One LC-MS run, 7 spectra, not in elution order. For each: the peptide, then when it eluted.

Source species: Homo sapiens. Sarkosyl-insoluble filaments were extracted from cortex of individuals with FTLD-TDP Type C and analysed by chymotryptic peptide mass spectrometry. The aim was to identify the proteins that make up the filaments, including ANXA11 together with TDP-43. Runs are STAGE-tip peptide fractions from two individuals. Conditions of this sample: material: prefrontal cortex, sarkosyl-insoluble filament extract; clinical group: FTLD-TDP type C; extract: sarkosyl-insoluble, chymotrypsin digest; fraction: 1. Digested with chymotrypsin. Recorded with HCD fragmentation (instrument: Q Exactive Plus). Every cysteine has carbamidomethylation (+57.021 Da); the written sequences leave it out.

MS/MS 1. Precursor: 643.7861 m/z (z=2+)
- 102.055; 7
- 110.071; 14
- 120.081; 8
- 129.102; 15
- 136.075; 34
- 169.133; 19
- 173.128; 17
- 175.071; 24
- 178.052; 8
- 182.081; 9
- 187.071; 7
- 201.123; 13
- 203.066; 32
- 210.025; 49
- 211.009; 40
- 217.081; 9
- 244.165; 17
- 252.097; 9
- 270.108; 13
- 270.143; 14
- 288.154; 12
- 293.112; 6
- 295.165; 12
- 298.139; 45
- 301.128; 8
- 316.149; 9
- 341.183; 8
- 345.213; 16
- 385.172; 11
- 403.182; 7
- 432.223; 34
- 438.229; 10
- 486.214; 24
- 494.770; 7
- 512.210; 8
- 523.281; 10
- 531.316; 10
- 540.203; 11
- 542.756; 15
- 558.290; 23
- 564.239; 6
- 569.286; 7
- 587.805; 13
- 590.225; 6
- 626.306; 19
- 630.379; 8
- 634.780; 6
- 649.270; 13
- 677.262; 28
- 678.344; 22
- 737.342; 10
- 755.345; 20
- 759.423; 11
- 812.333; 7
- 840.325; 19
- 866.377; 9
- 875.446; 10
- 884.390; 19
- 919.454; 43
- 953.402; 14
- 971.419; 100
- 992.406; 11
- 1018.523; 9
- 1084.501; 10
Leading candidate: DSISEEGHHYL (confidence 0.99)
Fragment matches:
102.055 Imm-E
110.071 Imm-H
136.075 Imm-Y
173.128 SI-CO internal
175.071 a2
187.071 EG internal
201.123 SI internal
203.066 b2
217.081 SE internal
288.154 a3
295.165 y2
298.139 b3-H2O
301.128 HY internal
316.149 b3
385.172 b4-H2O
403.182 b4
432.223 y3
486.214 y8 2+
542.756 y9 2+
569.286 y4
626.306 y5
634.780 prec-H2O 2+
737.342 y6-H2O
755.345 y6
866.377 y7-H2O
884.390 y7
953.402 y8-H2O
971.419 y8
992.406 b9
1084.501 y9
Retention time: 47.0 min

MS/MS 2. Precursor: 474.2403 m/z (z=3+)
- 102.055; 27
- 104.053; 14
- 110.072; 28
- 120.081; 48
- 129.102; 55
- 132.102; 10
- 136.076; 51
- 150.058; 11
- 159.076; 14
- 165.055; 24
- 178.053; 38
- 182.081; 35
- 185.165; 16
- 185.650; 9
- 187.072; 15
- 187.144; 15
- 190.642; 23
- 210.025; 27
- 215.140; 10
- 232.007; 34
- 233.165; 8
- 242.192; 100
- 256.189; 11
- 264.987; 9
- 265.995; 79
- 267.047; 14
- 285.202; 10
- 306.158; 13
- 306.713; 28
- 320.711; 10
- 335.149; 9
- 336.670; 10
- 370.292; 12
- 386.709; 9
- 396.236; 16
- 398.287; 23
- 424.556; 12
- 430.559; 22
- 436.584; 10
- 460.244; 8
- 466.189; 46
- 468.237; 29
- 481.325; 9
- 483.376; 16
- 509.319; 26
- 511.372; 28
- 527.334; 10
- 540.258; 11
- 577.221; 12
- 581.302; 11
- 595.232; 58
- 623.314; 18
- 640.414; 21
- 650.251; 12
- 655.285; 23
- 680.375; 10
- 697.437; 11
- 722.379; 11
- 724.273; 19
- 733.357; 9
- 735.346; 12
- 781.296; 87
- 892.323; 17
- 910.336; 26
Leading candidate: RKLLEGEECRM (confidence 0.99)
Fragment matches:
102.055 Imm-E
104.053 Imm-M
150.058 y1
190.642 b3-H2O 2+
256.189 b4 2+
285.202 b2
306.158 y2
320.711 b5 2+
370.292 a3
398.287 b3
466.189 y3
468.237 prec-H2O 3+
483.376 a4
511.372 b4
577.221 y4-H2O
595.232 y4
640.414 b5
697.437 b6
724.273 y5
781.296 y6
892.323 y7-H2O
910.336 y7
Retention time: 29.3 min

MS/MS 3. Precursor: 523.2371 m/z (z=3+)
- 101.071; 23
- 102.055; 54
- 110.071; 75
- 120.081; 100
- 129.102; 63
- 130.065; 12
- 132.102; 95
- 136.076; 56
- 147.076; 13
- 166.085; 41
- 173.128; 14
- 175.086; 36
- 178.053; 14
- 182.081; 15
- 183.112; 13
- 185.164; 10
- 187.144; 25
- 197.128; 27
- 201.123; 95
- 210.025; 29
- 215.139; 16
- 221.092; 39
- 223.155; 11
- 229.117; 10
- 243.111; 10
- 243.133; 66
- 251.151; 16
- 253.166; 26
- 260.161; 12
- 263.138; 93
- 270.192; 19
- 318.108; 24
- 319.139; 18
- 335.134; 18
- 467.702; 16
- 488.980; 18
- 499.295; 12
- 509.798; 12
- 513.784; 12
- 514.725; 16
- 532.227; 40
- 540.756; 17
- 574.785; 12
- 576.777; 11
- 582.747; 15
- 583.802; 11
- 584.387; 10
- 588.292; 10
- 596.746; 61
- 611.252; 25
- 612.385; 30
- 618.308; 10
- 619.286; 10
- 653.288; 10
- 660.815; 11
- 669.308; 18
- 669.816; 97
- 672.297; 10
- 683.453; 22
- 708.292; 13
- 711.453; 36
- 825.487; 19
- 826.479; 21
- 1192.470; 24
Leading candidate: N(+0.98)SHRDPPEEEIPF (confidence 0.90)
Fragment matches:
102.055 Imm-E
110.071 Imm-H
120.081 Imm-F
166.085 y1
263.138 y2
467.702 b8 2+
532.227 b9 2+
596.746 b10 2+
611.252 b5
653.288 b11 2+
Retention time: 72.5 min

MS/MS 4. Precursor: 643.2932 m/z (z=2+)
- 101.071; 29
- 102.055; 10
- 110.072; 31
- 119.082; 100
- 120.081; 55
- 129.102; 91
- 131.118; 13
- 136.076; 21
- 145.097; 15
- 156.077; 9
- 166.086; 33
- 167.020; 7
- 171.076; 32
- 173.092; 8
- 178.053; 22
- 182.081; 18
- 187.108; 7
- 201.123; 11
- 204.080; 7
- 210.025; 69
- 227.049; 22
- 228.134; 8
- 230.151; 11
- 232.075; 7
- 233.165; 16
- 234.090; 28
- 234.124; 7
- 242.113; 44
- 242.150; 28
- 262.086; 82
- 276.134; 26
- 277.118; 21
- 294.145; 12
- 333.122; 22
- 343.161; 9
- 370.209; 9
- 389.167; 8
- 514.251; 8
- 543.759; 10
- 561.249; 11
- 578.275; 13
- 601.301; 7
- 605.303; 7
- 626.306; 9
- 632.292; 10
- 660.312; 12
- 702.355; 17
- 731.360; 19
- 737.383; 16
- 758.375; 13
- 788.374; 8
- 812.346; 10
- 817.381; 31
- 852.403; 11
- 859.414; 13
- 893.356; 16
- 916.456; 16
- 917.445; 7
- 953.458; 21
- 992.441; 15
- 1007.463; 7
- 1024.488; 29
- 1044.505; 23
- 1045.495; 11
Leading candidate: TCATDTKN(+0.98)VQF (confidence 0.90)
Fragment matches:
101.071 Imm-Q
120.081 Imm-F
166.086 y1
234.090 a2
262.086 b2
276.134 y2-H2O
277.118 y2-NH3
294.145 y2
333.122 b3
343.161 N(+0.98)VQ internal
389.167 ATDT internal
737.383 y6
852.403 y7
953.458 y8
992.441 b9
1007.463 y9-NH3
1024.488 y9
Retention time: 43.7 min

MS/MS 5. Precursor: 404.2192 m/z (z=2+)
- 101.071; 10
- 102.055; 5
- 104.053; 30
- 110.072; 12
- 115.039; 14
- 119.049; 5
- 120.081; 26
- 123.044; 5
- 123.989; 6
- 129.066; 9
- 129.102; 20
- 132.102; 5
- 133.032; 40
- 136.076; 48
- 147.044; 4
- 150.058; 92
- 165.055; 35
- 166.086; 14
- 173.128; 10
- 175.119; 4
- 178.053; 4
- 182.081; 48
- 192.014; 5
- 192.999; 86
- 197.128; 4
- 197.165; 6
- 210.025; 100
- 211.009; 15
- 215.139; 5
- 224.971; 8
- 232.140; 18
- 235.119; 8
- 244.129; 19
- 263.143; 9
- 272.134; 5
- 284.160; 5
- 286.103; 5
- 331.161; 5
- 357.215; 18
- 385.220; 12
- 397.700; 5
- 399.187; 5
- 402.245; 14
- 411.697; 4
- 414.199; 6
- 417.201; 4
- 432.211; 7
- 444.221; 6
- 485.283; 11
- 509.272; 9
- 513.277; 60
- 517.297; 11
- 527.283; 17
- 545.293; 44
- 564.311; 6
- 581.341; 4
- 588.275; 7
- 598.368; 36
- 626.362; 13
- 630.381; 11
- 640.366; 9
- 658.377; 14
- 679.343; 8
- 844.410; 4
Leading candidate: KDSTLIM (confidence 0.99)
Fragment matches:
104.053 Imm-M
150.058 y1
244.129 b2
263.143 y2
331.161 b3
414.199 b4-H2O
417.201 DSTL internal
432.211 b4
517.297 a5
527.283 b5-H2O
545.293 b5
564.311 y5
630.381 a6
640.366 b6-H2O
658.377 b6
Retention time: 46.1 min

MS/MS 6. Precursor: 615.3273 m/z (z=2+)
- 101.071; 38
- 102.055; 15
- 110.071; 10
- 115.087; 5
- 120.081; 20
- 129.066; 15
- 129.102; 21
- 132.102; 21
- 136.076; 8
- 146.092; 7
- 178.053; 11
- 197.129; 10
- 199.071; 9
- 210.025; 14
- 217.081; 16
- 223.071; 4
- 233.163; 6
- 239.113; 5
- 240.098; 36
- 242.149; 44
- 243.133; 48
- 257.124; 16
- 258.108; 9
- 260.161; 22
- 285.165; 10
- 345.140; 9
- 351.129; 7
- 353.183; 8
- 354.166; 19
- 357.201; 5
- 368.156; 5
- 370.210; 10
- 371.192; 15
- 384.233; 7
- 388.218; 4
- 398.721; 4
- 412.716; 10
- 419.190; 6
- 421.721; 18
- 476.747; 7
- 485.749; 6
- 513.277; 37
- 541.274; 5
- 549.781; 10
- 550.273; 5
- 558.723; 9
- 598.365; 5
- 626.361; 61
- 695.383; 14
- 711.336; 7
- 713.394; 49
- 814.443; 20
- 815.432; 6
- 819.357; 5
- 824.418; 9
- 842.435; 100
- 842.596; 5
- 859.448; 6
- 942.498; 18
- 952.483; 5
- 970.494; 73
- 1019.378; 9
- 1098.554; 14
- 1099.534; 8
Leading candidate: GARVELSEQQL (confidence 0.99)
Fragment matches:
101.071 a2
102.055 Imm-E
129.066 b2
132.102 y1
199.071 SE-H2O internal
217.081 SE internal
240.098 EQ-H2O internal
242.149 y2-H2O
243.133 y2-NH3
257.124 QQ internal
258.108 EQ internal
260.161 y2
285.165 b3
345.140 SEQ internal
357.201 b7 2+
370.210 y3-H2O
371.192 y3-NH3
384.233 b4
388.218 y3
412.716 b8-H2O 2+
421.721 b8 2+
476.747 b9-H2O 2+
485.749 b9 2+
513.277 b5
549.781 b10 2+
598.365 a6
626.361 b6
695.383 b7-H2O
713.394 b7
814.443 a8
824.418 b8-H2O
842.435 b8
942.498 a9
952.483 b9-H2O
970.494 b9
1098.554 b10
Retention time: 56.3 min

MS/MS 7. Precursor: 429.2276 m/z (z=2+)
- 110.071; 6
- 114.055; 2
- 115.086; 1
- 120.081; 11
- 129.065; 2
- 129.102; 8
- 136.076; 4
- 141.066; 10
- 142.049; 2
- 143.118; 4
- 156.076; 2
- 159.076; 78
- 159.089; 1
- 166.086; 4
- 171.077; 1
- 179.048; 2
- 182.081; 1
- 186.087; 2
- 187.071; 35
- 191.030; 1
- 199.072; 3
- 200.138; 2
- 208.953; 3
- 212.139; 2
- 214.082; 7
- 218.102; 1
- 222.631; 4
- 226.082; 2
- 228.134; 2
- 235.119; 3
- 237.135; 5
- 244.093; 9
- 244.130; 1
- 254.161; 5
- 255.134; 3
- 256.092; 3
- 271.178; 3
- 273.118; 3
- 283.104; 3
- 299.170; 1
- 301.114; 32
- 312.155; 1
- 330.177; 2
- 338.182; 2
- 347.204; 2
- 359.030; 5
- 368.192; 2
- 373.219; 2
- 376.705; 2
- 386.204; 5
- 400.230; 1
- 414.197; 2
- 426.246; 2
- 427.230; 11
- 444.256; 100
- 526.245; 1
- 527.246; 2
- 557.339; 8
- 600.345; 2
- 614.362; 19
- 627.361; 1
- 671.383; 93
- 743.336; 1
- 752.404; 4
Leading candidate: DAGGIPRTA (confidence 0.98)
Fragment matches:
129.065 AG internal
159.076 a2
186.087 AGG internal
187.071 b2
222.631 y4 2+
226.082 b3-H2O
228.134 GGI internal
244.093 b3
254.161 PR internal
273.118 a4
283.104 b4-H2O
299.170 y6-NH3 2+
301.114 b4
330.177 y3-NH3
347.204 y3
386.204 a5
414.197 b5
426.246 y4-H2O
427.230 y4-NH3
444.256 y4
557.339 y5
614.362 y6
671.383 y7
Retention time: 24.3 min